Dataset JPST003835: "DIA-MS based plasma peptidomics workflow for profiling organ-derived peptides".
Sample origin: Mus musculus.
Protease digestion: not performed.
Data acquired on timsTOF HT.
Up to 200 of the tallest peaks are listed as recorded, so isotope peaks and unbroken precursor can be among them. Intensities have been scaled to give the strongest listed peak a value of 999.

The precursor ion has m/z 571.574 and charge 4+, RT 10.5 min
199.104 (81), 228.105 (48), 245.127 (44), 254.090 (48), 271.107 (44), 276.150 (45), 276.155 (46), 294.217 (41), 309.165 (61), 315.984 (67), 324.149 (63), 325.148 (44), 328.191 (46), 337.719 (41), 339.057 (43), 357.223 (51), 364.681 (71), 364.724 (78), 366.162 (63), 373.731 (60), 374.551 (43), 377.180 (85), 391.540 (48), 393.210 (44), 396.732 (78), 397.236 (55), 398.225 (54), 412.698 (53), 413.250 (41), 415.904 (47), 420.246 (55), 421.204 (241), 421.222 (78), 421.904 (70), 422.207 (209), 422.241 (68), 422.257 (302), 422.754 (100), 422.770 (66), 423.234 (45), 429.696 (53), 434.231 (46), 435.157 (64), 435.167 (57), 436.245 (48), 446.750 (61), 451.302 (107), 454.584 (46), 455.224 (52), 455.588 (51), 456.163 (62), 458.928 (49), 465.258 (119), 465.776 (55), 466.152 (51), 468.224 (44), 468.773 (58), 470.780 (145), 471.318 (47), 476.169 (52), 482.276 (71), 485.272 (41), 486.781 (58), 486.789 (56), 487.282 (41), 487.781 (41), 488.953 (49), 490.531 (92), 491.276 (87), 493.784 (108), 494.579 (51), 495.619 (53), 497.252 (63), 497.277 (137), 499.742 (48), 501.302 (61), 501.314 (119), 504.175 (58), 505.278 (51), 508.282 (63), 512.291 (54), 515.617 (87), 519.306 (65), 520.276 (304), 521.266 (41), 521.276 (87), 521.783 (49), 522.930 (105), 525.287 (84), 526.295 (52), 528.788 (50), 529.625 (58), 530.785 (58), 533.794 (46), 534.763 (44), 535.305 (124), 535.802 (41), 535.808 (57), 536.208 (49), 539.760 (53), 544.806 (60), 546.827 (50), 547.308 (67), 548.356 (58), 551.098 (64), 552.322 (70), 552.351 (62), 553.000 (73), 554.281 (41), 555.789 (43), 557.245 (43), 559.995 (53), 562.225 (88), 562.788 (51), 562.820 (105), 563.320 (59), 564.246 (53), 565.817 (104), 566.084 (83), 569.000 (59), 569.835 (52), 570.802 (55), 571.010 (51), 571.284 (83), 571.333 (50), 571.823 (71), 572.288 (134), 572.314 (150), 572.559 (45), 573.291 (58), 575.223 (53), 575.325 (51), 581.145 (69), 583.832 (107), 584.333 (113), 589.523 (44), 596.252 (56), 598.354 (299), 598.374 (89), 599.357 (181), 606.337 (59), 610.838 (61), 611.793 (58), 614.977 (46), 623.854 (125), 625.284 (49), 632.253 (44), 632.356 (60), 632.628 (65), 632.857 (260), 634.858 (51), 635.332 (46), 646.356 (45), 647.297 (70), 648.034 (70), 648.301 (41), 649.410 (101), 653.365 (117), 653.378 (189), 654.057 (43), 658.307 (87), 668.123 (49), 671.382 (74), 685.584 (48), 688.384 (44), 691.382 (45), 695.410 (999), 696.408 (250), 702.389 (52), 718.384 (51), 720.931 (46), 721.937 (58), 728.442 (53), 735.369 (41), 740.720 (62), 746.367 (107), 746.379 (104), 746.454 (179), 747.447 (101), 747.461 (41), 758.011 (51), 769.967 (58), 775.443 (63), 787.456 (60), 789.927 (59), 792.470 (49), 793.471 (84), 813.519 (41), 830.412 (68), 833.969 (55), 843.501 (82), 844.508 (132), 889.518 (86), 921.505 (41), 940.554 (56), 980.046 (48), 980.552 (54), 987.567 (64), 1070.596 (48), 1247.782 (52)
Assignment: VPEPPPEPPKKTPPPPPPKKE
Posterior probability: 99%
Modified residues: none; Intensity explained: 26%; Bonds covered: 12 of 20; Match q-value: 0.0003; From protein: Ryanodine receptor 1 (Ryr1, E9PZQ0); Location: 4508-4528; Residues the ladder does not order: V1-E3, P9-T12, P18-K19, K20-E21
Ions assigned: 276.155 y2+, 393.210 internal TPPP, 396.732 y7++, 397.236 y7++ M+1, 421.204 internal PEPP, 451.302 internal PPKK, 485.272 y9-NH3++, 493.784 y9++, 501.302 y4+, 520.276 b5+, 521.276 b5+ M+1, 535.305 y10-H2O++, 535.802 y10-H2O++ M+1, 535.808 y10-H2O++ M+1, 548.356 internal PPPKK, 552.351 internal PPKKT, 598.354 y5+, 599.357 y5+ M+1, 646.356 internal PPEPPK, 647.297 internal PEPPPE, 648.301 internal PEPPPE M+1, 653.378 y18+++, 695.410 y6+, 696.408 y6+ M+1, 720.931 y13++, 746.367 b7+, 775.443 y7-NH3+, 792.470 y7+, 833.969 y15++, 889.518 y8+, 1070.596 y10-NH3+